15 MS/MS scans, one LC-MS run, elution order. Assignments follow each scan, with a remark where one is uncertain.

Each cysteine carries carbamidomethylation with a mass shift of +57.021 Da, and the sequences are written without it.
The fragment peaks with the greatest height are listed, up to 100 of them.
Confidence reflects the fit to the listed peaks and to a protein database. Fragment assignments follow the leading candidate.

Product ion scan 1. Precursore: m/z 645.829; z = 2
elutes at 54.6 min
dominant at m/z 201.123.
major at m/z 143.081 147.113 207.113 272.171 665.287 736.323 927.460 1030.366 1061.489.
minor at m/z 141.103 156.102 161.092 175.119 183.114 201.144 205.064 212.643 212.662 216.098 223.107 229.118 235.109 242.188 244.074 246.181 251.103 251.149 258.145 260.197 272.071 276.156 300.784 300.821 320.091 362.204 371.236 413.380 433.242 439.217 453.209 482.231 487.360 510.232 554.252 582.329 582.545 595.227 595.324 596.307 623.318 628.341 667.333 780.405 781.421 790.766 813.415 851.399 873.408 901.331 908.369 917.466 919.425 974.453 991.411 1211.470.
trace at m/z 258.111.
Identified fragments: 175.119 is y_1, 183.114 is b_2-H2O, 201.123 is b_2, 272.171 is y_2, 371.236 is y_3, 628.341 is y_5, 813.415 is y_7, 927.460 is y_8
Best hit: LSYNGQEQVPR, 99%
PTMs: none
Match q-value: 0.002
Measured neutral mass: 1289.643 Da
Probably mixed in: DISTNYYASQK (2+, m/z 645.31): 147.113 is y_1, 229.118 is b_2, 362.204 is y_3, 433.242 is y_4, 873.408 is y_7, 974.453 is y_8, 1061.489 is y_9

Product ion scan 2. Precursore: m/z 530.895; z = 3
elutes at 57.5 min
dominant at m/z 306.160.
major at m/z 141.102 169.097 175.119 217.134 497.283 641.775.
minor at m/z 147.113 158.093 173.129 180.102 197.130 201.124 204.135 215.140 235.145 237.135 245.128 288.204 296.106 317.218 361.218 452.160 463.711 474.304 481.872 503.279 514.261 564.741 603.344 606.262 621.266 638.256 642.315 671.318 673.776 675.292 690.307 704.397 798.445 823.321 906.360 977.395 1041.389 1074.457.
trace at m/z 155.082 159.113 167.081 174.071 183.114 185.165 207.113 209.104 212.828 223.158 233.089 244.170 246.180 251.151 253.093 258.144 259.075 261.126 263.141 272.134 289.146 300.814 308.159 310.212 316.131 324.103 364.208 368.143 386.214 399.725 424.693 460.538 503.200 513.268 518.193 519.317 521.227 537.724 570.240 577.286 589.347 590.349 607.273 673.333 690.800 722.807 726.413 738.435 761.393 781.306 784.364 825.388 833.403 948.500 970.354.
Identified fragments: 158.093 is y_1-NH3, 175.119 is y_1, 217.134 is a_2, 245.128 is b_2, 289.146 is y_4++, 306.160 is y_2, 316.131 is internal PAM[Oxidation], 463.711 is y_7++, 481.872 is y_12+++, 518.193 is internal PAM[Oxidation]SD, 521.227 is y_8++, 564.741 is y_9++, 577.286 is y_4, 606.262 is y_10-CH4SO++, 638.256 is y_10++, 641.775 is y_11-CH4SO++, 673.776 is y_11++, 675.292 is y_5-NH3
Best hit: FPAM[Oxidation]SDAYDRDMR, 99%
PTMs: oxidation on M4
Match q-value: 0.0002
Measured neutral mass: 1589.663 Da

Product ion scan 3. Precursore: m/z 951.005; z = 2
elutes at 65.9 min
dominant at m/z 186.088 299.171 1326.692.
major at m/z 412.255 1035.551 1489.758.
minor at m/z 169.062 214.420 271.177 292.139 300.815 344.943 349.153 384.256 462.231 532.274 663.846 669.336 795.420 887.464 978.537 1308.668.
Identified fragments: 169.062 is b_2-NH3, 186.088 is b_2, 271.177 is a_3, 292.139 is internal PGH, 299.171 is b_3, 412.255 is b_4, 532.274 is y_5, 663.846 is y_13++, 669.336 is y_6, 978.537 is y_9, 1035.551 is y_10, 1308.668 is y_13-H2O, 1326.692 is y_13, 1489.758 is y_14
Best hit: ANIIYPGHGPVIHNAEAK, 90%
PTMs: none
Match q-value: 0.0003
Measured neutral mass: 1899.995 Da

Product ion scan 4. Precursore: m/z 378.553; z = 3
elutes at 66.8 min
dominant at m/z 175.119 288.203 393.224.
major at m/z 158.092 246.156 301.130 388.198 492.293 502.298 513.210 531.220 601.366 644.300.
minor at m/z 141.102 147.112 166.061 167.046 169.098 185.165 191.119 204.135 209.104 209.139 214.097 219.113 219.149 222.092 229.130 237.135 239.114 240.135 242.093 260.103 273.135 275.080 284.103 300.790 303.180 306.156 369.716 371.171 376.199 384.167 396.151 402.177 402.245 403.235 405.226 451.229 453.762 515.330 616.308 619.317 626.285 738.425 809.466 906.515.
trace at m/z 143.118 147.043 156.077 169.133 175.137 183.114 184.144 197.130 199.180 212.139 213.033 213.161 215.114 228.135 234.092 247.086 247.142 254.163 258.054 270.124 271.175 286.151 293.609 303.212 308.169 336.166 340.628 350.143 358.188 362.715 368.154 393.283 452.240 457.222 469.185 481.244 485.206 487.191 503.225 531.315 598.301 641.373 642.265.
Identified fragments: 158.092 is y_1-NH3, 175.119 is y_1, 228.135 is b_2, 254.163 is y_2-H2O, 271.175 is a_3, 369.716 is y_7++, 453.762 is y_9++, 641.373 is y_6, 738.425 is y_7, 906.515 is y_9
Best hit: VQAPPNVVGPR, 40%
Measured neutral mass: 1132.637 Da
Probably mixed in: YHTEIVFAR (3+, m/z 379.20): 246.156 is y_2, 301.130 is b_2, 393.224 is y_3, 402.177 is b_3, 492.293 is y_4, 531.220 is b_4, 644.300 is b_5

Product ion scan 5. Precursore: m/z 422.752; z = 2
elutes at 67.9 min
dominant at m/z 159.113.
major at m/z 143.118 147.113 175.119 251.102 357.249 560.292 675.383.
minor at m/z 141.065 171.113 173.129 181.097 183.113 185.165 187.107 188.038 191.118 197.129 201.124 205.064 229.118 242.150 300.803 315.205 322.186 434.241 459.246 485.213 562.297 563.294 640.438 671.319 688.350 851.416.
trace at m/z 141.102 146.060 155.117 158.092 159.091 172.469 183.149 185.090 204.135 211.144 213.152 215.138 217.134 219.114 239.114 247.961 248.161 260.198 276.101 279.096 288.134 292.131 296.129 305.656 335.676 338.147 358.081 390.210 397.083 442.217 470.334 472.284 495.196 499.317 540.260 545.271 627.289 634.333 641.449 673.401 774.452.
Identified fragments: 141.065 is b_2-CH4SO, 147.113 is y_1, 205.064 is b_2, 260.198 is y_2, 276.101 is b_3, 357.249 is y_3, 470.334 is y_4, 640.438 is y_6
Best hit: GM[Oxidation]AVIPLK, 90%
PTMs: oxidation on M2
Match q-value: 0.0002
Measured neutral mass: 843.489 Da
Probably mixed in: SVIDYQTHFR (3+, m/z 422.55): 175.119 is y_1, 187.107 is b_2, 322.186 is y_2, 459.246 is y_3, 560.292 is y_4, 688.350 is y_5, 851.416 is y_6

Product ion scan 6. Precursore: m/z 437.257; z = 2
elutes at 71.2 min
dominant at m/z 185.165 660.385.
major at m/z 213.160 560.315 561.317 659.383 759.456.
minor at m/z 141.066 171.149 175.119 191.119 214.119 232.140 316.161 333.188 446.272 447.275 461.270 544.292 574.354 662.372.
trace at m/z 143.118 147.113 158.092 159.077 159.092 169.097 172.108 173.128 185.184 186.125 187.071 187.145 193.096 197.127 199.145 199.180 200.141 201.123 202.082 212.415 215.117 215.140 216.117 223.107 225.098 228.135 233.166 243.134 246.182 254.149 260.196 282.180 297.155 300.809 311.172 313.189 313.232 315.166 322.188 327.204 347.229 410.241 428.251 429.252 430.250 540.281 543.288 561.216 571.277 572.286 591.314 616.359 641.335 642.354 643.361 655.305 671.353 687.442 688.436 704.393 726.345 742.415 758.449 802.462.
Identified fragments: 147.113 is y_1, 159.077 is a_2, 187.071 is b_2, 260.196 is y_2, 347.229 is y_3, 428.251 is parent-H2O++, 461.270 is y_4, 574.354 is y_5, 687.442 is y_6, 802.462 is y_7
Best hit: ADIINSLK, 90%
PTMs: none
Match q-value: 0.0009
Measured neutral mass: 872.499 Da
Probably mixed in: IVVNLTGR (2+, m/z 436.27): 175.119 is y_1, 213.160 is b_2, 232.140 is y_2, 333.188 is y_3, 446.272 is y_4, 560.315 is y_5, 659.383 is y_6, 758.449 is y_7

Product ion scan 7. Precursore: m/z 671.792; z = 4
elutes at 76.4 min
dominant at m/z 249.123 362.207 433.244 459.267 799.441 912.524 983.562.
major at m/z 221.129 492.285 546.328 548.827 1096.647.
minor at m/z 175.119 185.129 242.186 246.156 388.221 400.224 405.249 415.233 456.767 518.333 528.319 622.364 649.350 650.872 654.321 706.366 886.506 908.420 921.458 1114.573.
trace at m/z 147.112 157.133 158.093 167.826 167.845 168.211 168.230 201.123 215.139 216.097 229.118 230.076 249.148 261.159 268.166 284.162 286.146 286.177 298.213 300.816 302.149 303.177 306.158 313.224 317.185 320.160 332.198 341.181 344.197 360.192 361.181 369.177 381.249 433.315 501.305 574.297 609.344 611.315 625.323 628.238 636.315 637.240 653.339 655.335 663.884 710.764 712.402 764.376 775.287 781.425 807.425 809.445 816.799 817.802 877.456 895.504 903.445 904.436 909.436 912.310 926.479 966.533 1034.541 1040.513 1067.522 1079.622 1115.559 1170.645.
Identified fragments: 158.093 is y_1-NH3, 175.119 is y_1, 306.158 is y_2, 628.238 is b_11-H2O++, 637.240 is b_11++, 649.350 is y_5, 706.366 is y_6, 710.764 is b_12++, 775.287 is b_13++, 807.425 is y_7, 816.799 is b_14-H2O++, 903.445 is y_8-H2O, 904.436 is y_8-NH3, 921.458 is y_8, 1034.541 is y_9
Best hit: VQHCHYCSGSGM[Oxidation]ETINTGPFVMR, 90%
PTMs: oxidation on M12
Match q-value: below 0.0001
Measured neutral mass: 2683.139 Da
Probably mixed in: STLYLQM[Oxidation]NSLR (2+, m/z 671.35): 636.315 is y_5, 764.376 is y_6, 877.456 is y_7, 1040.513 is y_8

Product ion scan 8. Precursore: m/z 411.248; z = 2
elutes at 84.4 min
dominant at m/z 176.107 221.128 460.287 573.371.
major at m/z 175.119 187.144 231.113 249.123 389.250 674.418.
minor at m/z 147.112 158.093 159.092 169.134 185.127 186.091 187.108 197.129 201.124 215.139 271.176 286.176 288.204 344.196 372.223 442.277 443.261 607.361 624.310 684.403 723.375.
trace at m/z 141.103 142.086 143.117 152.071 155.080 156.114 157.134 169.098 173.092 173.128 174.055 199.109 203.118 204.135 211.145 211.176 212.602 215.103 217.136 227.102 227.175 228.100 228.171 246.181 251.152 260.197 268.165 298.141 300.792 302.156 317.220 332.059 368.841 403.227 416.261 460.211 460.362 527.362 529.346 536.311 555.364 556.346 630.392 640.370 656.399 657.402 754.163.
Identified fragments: 155.080 is internal AT-H2O, 157.134 is internal IA-CO, 158.093 is y_1-NH3, 173.092 is internal AT, 175.119 is y_1, 185.127 is internal IA, 187.144 is internal TI-CO, 197.129 is internal TI-H2O, 215.139 is internal TI, 221.128 is a_2, 231.113 is b_2-H2O, 249.123 is b_2, 268.165 is internal TIA-H2O, 271.176 is y_2-NH3, 286.176 is internal TIA, 288.204 is y_2, 344.196 is b_3-H2O, 372.223 is y_3-NH3, 389.250 is y_3, 442.277 is y_4-H2O, 443.261 is y_4-NH3, 460.287 is y_4, 555.364 is y_5-H2O, 556.346 is y_5-NH3, 573.371 is y_5, 674.418 is y_6
Best hit: FTIATLR, 99%
PTMs: none
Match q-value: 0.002
Measured neutral mass: 820.481 Da

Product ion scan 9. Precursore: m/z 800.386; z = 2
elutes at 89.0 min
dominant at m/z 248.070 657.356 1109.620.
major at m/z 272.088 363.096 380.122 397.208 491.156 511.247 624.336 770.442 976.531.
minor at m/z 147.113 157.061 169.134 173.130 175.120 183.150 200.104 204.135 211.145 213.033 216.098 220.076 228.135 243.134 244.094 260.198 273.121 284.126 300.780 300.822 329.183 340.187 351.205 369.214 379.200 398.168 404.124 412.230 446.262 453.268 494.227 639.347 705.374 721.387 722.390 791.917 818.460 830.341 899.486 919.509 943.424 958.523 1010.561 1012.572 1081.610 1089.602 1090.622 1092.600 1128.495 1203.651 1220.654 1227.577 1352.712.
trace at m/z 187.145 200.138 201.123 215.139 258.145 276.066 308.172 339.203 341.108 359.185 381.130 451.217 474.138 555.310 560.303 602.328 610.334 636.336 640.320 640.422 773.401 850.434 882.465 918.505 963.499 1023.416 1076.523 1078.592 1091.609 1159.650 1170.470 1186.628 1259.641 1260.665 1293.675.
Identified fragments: 147.113 is y_1, 183.150 is internal PL-CO, 211.145 is internal PL, 215.139 is internal LE-CO, 216.098 is internal DQ-CO, 220.076 is a_2, 243.134 is internal LE, 244.094 is internal DQ, 248.070 is b_2, 260.198 is y_2, 276.066 is internal CD, 339.203 is internal QPL, 340.187 is internal PLE, 363.096 is b_3, 398.168 is internal PNGE, 404.124 is internal CDQ, 446.262 is y_4, 453.268 is internal PLEI, 474.138 is b_4-NH3, 491.156 is b_4, 555.310 is y_10++, 560.303 is y_5, 610.334 is y_11-H2O++, 639.347 is y_6-H2O, 657.356 is y_6, 770.442 is y_7, 830.341 is b_7, 882.465 is y_8-NH3, 899.486 is y_8, 943.424 is b_8, 1012.572 is y_9, 1091.609 is y_10-H2O, 1092.600 is y_10-NH3, 1109.620 is y_10, 1220.654 is y_11-NH3, 1352.712 is y_12
Best hit: SCDQPLEIPNGEIK, 99%
PTMs: only the fixed ones
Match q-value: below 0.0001
Measured neutral mass: 1598.757 Da

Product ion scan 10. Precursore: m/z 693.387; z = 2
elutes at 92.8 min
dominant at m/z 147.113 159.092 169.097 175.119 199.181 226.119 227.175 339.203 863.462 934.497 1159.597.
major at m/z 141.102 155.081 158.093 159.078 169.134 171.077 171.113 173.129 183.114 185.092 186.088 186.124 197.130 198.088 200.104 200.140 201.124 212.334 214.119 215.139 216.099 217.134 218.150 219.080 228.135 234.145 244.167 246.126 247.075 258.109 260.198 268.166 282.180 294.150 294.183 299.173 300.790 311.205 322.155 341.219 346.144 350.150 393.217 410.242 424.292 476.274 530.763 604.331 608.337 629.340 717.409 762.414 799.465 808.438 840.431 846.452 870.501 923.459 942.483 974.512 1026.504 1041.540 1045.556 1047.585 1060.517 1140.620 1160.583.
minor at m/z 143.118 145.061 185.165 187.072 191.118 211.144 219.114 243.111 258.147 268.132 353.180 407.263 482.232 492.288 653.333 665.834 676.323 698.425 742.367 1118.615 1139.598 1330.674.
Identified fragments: 147.113 is y_1, 199.181 is a_2, 227.175 is b_2, 260.198 is y_2, 341.219 is b_3, 476.274 is y_4, 604.331 is y_5, 717.409 is y_6, 846.452 is y_7, 974.512 is y_8, 1045.556 is y_9, 1159.597 is y_10
Best hit: ILNAQELQSEIK, 99%
PTMs: none
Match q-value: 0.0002
Measured neutral mass: 1384.759 Da
Probably mixed in: LGPALATGNVVVM[Oxidation]K (2+, m/z 693.40): 171.113 is b_2, 268.166 is b_3, 294.150 is y_2, 339.203 is b_4, 393.217 is y_3, 492.288 is y_4, 762.414 is y_7, 863.462 is y_8, 1047.585 is y_10

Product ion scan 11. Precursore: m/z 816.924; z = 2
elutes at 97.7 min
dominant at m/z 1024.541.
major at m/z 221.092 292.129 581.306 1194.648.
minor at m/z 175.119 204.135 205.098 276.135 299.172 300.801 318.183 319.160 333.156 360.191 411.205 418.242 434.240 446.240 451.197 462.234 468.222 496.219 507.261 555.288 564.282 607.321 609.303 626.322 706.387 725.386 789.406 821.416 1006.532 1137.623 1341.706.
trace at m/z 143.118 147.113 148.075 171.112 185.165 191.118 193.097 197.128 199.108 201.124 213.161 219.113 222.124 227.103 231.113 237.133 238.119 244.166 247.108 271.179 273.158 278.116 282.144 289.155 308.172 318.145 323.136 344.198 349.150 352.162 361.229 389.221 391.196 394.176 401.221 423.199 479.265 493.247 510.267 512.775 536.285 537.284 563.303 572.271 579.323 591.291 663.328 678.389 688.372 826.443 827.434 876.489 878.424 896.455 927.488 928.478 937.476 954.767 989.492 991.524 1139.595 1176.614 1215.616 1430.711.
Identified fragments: 143.118 is internal GL-CO, 147.113 is y_1, 171.112 is internal GL, 191.118 is internal AF-CO, 193.097 is a_2, 199.108 is internal PT, 201.124 is internal TV, 204.135 is y_2, 205.098 is internal FG, 219.113 is internal AF, 221.092 is b_2, 237.133 is internal HV, 276.135 is internal GAF, 292.129 is b_3, 308.172 is internal VAH, 318.183 is internal FGL, 319.160 is y_3, 333.156 is internal GAFG, 352.162 is internal HVD, 389.221 is internal AFGL, 423.199 is internal AHVD, 468.222 is a_5, 496.219 is b_5, 512.775 is y_10++, 555.288 is y_5, 581.306 is a_6, 591.291 is b_6-H2O, 607.321 is internal PTTVAH, 609.303 is b_6, 626.322 is y_6, 725.386 is y_7, 826.443 is y_8, 927.488 is y_9, 1006.532 is y_10-H2O, 1024.541 is y_10, 1137.623 is y_11, 1194.648 is y_12, 1215.616 is b_12, 1341.706 is y_13
Best hit: YGAFGLPTTVAHVDGK, 99%
PTMs: none
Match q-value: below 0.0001
Measured neutral mass: 1631.833 Da

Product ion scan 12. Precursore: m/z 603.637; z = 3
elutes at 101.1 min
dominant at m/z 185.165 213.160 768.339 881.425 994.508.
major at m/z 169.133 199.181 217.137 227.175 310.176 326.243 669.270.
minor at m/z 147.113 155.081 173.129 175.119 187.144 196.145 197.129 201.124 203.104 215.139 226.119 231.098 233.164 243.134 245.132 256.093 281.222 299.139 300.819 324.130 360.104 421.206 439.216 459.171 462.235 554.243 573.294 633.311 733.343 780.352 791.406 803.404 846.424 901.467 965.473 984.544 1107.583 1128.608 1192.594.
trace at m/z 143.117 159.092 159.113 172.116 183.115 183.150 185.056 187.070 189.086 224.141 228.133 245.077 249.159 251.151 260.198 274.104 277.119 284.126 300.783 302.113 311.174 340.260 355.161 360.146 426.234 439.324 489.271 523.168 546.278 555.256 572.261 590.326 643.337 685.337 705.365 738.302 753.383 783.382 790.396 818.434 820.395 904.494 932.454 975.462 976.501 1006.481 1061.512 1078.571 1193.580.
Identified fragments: 147.113 is y_1, 159.092 is imm(W), 217.137 is a_2, 245.132 is b_2, 462.235 is y_3, 573.294 is y_4-NH3, 590.326 is y_4, 705.365 is y_5, 818.434 is y_6, 965.473 is y_7, 1061.512 is y_8-NH3, 1078.571 is y_8, 1128.608 is y_9-CH4SO, 1192.594 is y_9
Best hit: IMADSVNIM[Oxidation]LDKWEK, 90%
PTMs: oxidation on M9
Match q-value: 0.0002
Measured neutral mass: 1807.889 Da

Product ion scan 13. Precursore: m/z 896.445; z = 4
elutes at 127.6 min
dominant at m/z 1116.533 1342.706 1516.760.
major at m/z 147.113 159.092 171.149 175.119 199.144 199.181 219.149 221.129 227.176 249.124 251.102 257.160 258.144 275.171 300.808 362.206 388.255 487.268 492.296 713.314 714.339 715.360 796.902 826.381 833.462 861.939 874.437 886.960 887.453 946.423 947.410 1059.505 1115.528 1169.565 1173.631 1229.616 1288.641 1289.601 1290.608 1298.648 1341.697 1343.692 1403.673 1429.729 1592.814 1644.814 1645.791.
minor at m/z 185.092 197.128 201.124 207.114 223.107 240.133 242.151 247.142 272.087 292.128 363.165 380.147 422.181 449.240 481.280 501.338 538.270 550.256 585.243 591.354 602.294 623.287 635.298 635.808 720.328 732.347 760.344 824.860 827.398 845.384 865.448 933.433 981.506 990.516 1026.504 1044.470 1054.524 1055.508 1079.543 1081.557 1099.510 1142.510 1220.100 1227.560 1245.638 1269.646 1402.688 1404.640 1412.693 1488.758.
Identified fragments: 175.119 is y_1, 207.114 is a_2, 363.165 is b_3, 481.280 is y_8++, 492.296 is y_4, 591.354 is y_5, 623.287 is b_5, 732.347 is a_6, 760.344 is b_6, 824.860 is b_14++, 833.462 is y_7, 861.939 is y_14++, 1059.505 is b_18++, 1115.528 is b_19-NH3++, 1173.631 is y_10, 1298.648 is y_22-NH3++, 1403.673 is y_24-NH3++
Best hit: FSQM[Oxidation]LHPIFEEASDVIKEEYPDKNQVVFAR, 90%
PTMs: oxidation on M4
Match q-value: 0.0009
Measured neutral mass: 3581.751 Da

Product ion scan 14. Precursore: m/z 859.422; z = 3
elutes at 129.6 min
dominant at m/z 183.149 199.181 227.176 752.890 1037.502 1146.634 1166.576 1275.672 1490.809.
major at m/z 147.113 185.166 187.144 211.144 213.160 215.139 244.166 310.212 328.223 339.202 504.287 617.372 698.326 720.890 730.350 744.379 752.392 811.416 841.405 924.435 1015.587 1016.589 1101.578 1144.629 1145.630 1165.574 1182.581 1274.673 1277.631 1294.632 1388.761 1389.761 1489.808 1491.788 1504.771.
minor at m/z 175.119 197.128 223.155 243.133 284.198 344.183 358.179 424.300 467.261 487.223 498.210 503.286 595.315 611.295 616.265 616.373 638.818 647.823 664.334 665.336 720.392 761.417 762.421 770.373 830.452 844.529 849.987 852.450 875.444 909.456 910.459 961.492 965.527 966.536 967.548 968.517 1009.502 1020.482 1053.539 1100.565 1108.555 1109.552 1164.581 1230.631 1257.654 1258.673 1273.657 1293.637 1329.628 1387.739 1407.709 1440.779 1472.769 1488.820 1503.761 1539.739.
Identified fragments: 175.119 is y_1, 498.210 is y_3, 611.295 is y_4, 698.326 is y_5, 770.373 is y_12++, 811.416 is y_6, 924.435 is b_9, 1009.502 is a_10, 1020.482 is b_10-NH3, 1037.502 is b_10, 1053.539 is y_8, 1164.581 is y_9-H2O, 1165.574 is y_9-NH3, 1182.581 is y_9, 1230.631 is b_12-NH3, 1329.628 is y_10, 1539.739 is y_12
Best hit: GSHIQENTGIPLM[Oxidation]EELISIYCR, 90%
PTMs: oxidation on M13
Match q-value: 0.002
Measured neutral mass: 2575.244 Da

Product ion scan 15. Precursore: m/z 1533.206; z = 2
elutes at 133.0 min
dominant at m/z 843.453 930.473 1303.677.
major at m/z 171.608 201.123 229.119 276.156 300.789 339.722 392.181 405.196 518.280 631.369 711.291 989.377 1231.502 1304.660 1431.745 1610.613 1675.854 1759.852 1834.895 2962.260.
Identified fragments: 201.123 is a_2, 229.119 is b_2, 276.156 is y_2, 392.181 is b_3, 405.196 is y_3, 518.280 is y_4, 631.369 is y_5, 711.291 is b_6-H2O, 843.453 is y_7, 930.473 is y_8, 989.377 is b_8, 1231.502 is b_10, 1303.677 is y_11, 1431.745 is y_12, 1834.895 is y_16
Best hit: DIYYSSMEEICGGEKPYLSPDILEEK, 90%
PTMs: only the fixed ones
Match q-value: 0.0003
Measured neutral mass: 3064.397 Da

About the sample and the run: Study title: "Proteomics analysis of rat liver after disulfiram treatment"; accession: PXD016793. The sample under study is from Rattus norvegicus. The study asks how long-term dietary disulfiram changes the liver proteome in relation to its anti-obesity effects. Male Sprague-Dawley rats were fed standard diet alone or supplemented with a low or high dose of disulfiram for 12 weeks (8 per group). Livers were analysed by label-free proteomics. Protein digestion was performed with trypsin. Run on Q Exactive, fragmented with HCD.